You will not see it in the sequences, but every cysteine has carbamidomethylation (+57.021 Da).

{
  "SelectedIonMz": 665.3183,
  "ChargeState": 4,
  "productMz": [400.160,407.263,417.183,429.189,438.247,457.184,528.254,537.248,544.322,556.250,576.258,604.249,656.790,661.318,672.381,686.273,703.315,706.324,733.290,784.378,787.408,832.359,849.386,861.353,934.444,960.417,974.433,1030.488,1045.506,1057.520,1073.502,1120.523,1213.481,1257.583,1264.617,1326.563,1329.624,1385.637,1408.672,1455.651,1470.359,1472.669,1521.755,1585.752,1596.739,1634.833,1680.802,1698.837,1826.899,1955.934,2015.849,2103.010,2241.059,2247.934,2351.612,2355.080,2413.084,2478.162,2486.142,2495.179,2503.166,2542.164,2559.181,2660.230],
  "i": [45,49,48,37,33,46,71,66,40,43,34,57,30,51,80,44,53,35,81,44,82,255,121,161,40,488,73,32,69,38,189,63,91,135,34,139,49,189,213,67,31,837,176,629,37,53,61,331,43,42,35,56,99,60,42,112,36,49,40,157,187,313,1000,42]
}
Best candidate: VGFDHFEQLLSGAHWM[+15.9949]DQHFLK (prob. 0.99)
Modifications: oxidation on M16
Precursor mass error: -1.7 ppm
Explained intensity: 76%
Bond coverage: 16 of 21
Source protein: Glucose-6-phosphate isomerase (Gpi, P06745)
Assigned peaks: y21 at 2559.181; y12 at 1472.669; y13 at 1585.752; b8 at 960.417; y14 at 1698.837; y21-NH3 at 2542.164; b7 at 832.359; y12-CH4SO at 1408.672; b9 at 1073.502; y11 at 1385.637; y13-CH4SO at 1521.755; y21-CH4SO at 2495.179; y9 at 1257.583; y19 at 2355.080; y6 at 787.408; y5 at 672.381; b9-H2O^2+ at 528.254; a9 at 1045.506; y12-NH3 at 1455.651; y8 at 1120.523; y17 at 2103.010; b6 at 703.315; y14-CH4SO at 1634.833; prec^2+ at 1329.624; y3 at 407.263; internal GFDH at 457.184; internal FDH at 400.160; y13-H2O^2+ at 784.378; b5 at 556.250; y15 at 1826.899; y16 at 1955.934; y7 at 934.444; y4 at 544.322; y10-CH4SO at 1264.617

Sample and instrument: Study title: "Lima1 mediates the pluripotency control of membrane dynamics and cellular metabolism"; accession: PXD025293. Organism of origin: Mus musculus. Sample details: treatment: proximity-dependent biotinylation of Lima1 interactors; extract: anti-biotin antibody enrichment of biotinylated peptides. Proteins were digested with trypsin. Acquisition instrument: timsTOF Pro. These are deconvoluted peaks, so an ion of higher charge, the precursor included, can appear at its 1+ m/z.